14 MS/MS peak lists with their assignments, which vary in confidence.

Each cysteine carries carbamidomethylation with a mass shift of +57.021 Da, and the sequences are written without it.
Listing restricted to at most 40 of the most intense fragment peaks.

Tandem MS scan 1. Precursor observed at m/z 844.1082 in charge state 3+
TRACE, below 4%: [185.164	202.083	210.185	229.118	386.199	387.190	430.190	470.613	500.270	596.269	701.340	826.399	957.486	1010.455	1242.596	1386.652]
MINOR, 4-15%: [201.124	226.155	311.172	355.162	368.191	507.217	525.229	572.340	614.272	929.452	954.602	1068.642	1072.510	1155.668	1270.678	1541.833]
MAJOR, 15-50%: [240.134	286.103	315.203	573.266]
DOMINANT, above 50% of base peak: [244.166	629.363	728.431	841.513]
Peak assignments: 244.166 = y2 +PK, 315.203 = y3 +A, 572.340 = y6 +GSI, 629.363 = y7 +G, 728.431 = y8 +V, 841.513 = y9 +L, 954.602 = y10 +I, 1068.642 = y11 +N, 1155.668 = y12 +S, 1541.833 = y16, 614.272 = b7, 226.155 = y2-H2O, 286.103 = b3-H2O, 525.229 = b6-H2O, 596.269 = b7-H2O, 1242.596 = b13-H2O, 201.124 = internal-SI, 202.083 = internal-SN, 229.118 = internal-DI, 240.134 = internal-PAA, 311.172 = internal-PAAA, 387.190 = internal-DIGT, 430.190 = internal-IDSN, 573.266 = internal-PAAAFD
Peptide candidates:
  DSTPAAAFDIGTIDSNILVGGSIAPK - 0.90

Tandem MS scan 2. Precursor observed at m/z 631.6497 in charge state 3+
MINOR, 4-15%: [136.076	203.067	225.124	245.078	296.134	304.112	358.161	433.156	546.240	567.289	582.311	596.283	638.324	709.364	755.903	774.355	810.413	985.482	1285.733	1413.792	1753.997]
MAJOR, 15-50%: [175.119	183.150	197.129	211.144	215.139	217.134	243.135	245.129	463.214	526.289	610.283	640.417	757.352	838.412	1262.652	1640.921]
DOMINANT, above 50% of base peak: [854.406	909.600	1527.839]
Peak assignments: 463.214 = y5, 610.283 = y6 +F, 757.352 = y7 +F, 854.406 = y8 +P, 243.135 = b2 +EI, 582.311 = b5 +EPL, 225.124 = b2-H2O, 215.139 = a2, 526.289 = internal-PLLSD
Peptide candidates:
  EIEPLLSDAAPFFGGSDK - 0.90

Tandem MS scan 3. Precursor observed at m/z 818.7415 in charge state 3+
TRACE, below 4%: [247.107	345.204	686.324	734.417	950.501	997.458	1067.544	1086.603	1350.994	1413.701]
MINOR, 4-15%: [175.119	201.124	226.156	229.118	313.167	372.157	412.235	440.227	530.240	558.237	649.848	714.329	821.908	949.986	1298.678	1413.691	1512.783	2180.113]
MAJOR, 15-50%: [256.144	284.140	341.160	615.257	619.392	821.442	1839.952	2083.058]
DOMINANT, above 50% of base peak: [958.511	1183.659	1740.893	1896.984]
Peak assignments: 175.119 = y1 +R, 619.392 = y5, 734.417 = y6 +D, 821.442 = y7 +S, 958.511 = y8 +H, 1086.603 = y9 +K, 1183.659 = y10 +P, 1298.678 = y11 +D, 649.848 = y11++, 1413.701 = y12 +D, 1512.783 = y13 +V, 1740.893 = y15 +VE, 1839.952 = y16 +V, 1896.984 = y17 +G, 2083.058 = y18 +W, 2180.113 = y19 +P, 372.157 = b3 +[-17.0265]-QYP, 558.237 = b4 +W, 615.257 = b5 +G, 714.329 = b6 +V, 247.107 = a2, 530.240 = a4, 201.124 = internal-VE-CO, 226.156 = internal-PK, 229.118 = internal-VE, 256.144 = internal-PW-CO, 284.140 = internal-PW, 341.160 = internal-PWG, 440.227 = internal-PWGV
Peptide candidates:
  [-17.0265]-QYPWGVVEVDDPKHSDFLAIR - 0.99

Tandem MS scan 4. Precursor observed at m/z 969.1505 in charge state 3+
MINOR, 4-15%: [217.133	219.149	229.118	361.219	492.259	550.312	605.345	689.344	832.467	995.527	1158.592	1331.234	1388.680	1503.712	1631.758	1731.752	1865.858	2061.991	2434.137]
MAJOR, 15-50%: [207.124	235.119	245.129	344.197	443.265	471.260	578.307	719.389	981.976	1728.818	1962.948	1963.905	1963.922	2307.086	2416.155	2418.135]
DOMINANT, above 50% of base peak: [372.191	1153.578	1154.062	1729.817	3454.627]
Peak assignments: 361.219 = y3 +SVR, 492.259 = y4 +M, 605.345 = y5 +I, 719.389 = y6 +N, 832.467 = y7 +I, 995.527 = y8 +Y, 1158.592 = y9 +Y, 1388.680 = y11 +TE, 1503.712 = y12 +D, 1631.758 = y13 +Q, 1728.818 = y14 +P, 1865.858 = y15 +H, 1962.948 = y16 +P, 981.976 = y16++, 2061.991 = y17 +V, 1153.578 = y19++ +PF, 372.191 = b3 +[-17.0265]-QFL, 471.260 = b4 +V, 2418.135 = y20-NH3, 1729.817 = b15-H2O, 344.197 = a3, 443.265 = a4, 207.124 = internal-PH-CO, 217.133 = internal-PF-CO, 229.118 = internal-VE, 235.119 = internal-PH, 245.129 = internal-PF, 578.307 = internal-PFVPH
Peptide candidates:
  [-17.0265]-QFLVEPFVPHPQDTEYYINIMSVR - 0.99

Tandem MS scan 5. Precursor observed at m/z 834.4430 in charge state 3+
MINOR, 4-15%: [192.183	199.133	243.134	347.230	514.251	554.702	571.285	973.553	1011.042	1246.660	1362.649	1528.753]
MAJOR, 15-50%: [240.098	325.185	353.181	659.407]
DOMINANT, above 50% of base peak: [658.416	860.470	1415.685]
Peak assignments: 347.230 = y3 +SLK, 658.416 = y6 +PTL, 860.470 = y8 +SD, 973.553 = y9 +I, 240.098 = b2 +[-17.0265]-QQ, 353.181 = b3 +L, 1415.685 = b12, 1528.753 = b13 +I, 325.185 = a3, 243.134 = internal-LE
Peptide candidates:
  [-17.0265]-QQLESYIGRVEEIISDPTLSLK - 0.90

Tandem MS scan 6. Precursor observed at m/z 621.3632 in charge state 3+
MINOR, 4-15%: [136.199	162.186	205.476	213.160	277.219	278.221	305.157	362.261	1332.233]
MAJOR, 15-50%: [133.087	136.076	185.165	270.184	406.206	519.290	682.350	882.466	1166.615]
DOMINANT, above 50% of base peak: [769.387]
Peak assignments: 406.206 = y4, 519.290 = y5 +L, 682.350 = y6 +Y, 769.387 = y7 +S, 882.466 = y8 +L, 1166.615 = y11 +GNL, 213.160 = b2 +LV, 270.184 = b3 +G, 185.165 = a2, 136.076 = imm. Y
Peptide candidates:
  LVGLVTLGNLLSYLSSGR - 0.90

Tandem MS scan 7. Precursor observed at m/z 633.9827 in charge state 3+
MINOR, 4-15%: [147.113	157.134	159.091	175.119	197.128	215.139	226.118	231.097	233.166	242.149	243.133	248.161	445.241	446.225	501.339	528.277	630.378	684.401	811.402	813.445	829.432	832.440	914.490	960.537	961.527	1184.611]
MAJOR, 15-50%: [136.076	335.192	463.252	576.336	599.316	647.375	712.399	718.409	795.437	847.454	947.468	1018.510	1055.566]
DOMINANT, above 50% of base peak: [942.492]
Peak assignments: 147.113 = y1 +K, 501.339 = y4 +LQI, 630.378 = y5 +E, 832.440 = y7 +SD, 947.468 = y8 +D, 1018.510 = y9 +A, 136.076 = imm. Y
Peptide candidates:
  FGVTSNYLADSDELQIK - 0.90

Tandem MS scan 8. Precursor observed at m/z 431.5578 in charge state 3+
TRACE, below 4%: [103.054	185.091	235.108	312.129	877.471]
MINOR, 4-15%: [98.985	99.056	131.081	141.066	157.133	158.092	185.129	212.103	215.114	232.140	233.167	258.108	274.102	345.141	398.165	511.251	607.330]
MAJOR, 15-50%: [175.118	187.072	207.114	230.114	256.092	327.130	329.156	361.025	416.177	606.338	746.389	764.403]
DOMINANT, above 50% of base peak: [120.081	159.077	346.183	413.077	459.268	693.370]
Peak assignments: 175.118 = y1 +R, 232.140 = y2 +G, 346.183 = y3 +N, 459.268 = y4 +I, 606.338 = y5 +F, 693.370 = y6 +S, 764.403 = y7 +A, 187.072 = b2 +DA, 274.102 = b3 +S, 345.141 = b4 +A, 416.177 = b5 +A, 158.092 = y1-NH3, 215.114 = y2-NH3, 329.156 = y3-NH3, 746.389 = y7-H2O, 256.092 = b3-H2O, 327.130 = b4-H2O, 398.165 = b5-H2O, 511.251 = b6-H2O, 159.077 = a2, 157.133 = internal-AL-CO, 185.129 = internal-AL, 207.114 = internal-SF-CO, 212.103 = internal-ASA-H2O, 230.114 = internal-ASA, 235.108 = internal-SF, 120.081 = imm. F
Peptide candidates:
  DASAALASFINGR - 0.99

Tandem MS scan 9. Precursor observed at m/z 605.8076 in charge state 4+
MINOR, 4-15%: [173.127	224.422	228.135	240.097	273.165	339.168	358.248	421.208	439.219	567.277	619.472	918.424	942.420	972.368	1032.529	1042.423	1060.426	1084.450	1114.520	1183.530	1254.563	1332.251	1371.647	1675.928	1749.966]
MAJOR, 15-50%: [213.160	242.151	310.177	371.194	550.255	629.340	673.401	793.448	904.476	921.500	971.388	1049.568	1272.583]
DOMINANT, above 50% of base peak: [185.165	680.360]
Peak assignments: 310.177 = y2 +YK, 439.219 = y3 +E, 567.277 = y4 +Q, 680.360 = y5 +L, 793.448 = y6 +I, 921.500 = y7 +Q, 1049.568 = y8 +Q, 213.160 = b2 +IV, 942.420 = b8, 1114.520 = b10 +TA, 1272.583 = b12 +SA, 1371.647 = b13 +V, 421.208 = y3-H2O, 550.255 = y4-NH3, 904.476 = y7-NH3, 1032.529 = y8-NH3, 1183.530 = b11-H2O, 1254.563 = b12-H2O, 185.165 = a2, 228.135 = internal-VQ, 242.151 = internal-QI, 371.194 = internal-LQE
Peptide candidates:
  IVGQEHYDTASAVQQILQEYK - 0.99

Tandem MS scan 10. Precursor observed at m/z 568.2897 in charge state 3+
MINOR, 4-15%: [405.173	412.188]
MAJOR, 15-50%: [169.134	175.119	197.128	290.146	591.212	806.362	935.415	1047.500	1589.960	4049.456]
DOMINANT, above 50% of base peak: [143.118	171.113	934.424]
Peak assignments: 175.119 = y1 +R, 290.146 = y2 +D, 405.173 = y3 +D, 806.362 = y7, 934.424 = y9 +GA, 1047.500 = y10 +L, 171.113 = b2 +AV, 143.118 = a2, 169.134 = internal-PV-CO, 197.128 = internal-PV
Peptide candidates:
  AVTSTPVLGAASDKDDR - 0.90

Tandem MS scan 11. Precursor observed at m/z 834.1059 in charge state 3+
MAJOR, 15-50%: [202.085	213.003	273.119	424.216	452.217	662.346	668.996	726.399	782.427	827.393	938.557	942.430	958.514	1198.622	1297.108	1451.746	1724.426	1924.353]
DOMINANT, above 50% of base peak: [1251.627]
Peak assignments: 827.393 = y7, 942.430 = y8 +D, 1251.627 = y11 +PLV, 202.085 = b2 +SN, 273.119 = b3 +A, 1198.622 = y23-NH3++
Peptide candidates:
  SNAITLVVPGPEAPLVDGVEGYFR - 0.60

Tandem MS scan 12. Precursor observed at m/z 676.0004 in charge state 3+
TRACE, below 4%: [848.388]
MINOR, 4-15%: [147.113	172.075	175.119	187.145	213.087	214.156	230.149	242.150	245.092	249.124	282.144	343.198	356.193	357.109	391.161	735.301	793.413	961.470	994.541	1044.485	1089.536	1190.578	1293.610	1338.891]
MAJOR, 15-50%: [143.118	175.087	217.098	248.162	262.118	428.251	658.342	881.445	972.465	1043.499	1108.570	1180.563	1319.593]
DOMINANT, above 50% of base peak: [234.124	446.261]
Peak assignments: 147.113 = y1 +K, 248.162 = y2 +T, 446.261 = y4 +PT, 658.342 = y6 +PD, 972.465 = y9 +GQE, 1043.499 = y10 +A, 1180.563 = y11 +H, 262.118 = b2 +NF, 391.161 = b3 +E, 230.149 = y2-H2O, 428.251 = y4-H2O, 245.092 = b2-NH3, 234.124 = a2, 213.087 = internal-PD, 214.156 = internal-LQ-CO, 242.150 = internal-LQ, 343.198 = internal-TLQ
Peptide candidates:
  NFETLQLHAGQEPDPTTK - 0.99

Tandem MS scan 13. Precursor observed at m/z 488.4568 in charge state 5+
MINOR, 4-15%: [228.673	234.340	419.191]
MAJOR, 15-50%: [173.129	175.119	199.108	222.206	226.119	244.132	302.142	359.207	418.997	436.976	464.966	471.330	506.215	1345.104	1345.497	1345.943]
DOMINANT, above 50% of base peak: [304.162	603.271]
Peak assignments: 175.119 = y1 +R, 304.162 = y2 +E, 419.191 = y3 +D, 506.215 = y4 +S, 603.271 = y5 +P, 302.142 = y5++, 173.129 = a2, 199.108 = internal-PT, 244.132 = internal-DK
Peptide candidates:
  LSTDKPTIPERPKPSSTPSDER - 0.60

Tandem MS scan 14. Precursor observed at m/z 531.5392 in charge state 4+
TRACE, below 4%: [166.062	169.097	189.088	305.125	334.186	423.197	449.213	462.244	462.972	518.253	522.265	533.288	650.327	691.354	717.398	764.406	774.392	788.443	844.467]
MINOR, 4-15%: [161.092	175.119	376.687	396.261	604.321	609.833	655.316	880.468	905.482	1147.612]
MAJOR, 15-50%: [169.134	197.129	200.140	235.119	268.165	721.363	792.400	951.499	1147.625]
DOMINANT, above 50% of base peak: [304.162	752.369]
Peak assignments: 175.119 = y1 +R, 304.162 = y2 +E, 518.253 = y4 +VD, 655.316 = y5 +H, 752.369 = y6 +P, 376.687 = y6++, 880.468 = y7 +K, 951.499 = y8 +A, 1147.625 = y10 +PV, 609.833 = y11++ +A, 189.088 = b2 +TS, 423.197 = b4 +PH, 522.265 = b5 +V, 650.327 = b6 +Q, 721.363 = b7 +A, 792.400 = b8 +A, 905.482 = b9 +I, 774.392 = b8-H2O, 844.467 = b17-NH3++, 161.092 = a2, 764.406 = a8, 169.097 = internal-AP, 169.134 = internal-PV-CO, 197.129 = internal-PV, 200.140 = internal-AK, 235.119 = internal-PH, 268.165 = internal-APV, 334.186 = internal-PHV, 396.261 = internal-PVAK, 449.213 = internal-PHVD, 462.244 = internal-PHVQ, 604.321 = internal-PHVQAA
Peptide candidates:
  TSPHVQAAIAPVAKPHVDER - 0.99

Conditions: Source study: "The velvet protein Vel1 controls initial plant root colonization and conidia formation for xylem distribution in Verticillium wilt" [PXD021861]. The specimen is from Verticillium dahliae JR2. The protease here was trypsin. The mass spectrometer used for acquisition was Q Exactive HF. Processing: isotope clusters collapsed and converted to charge 1; other peaks left as measured.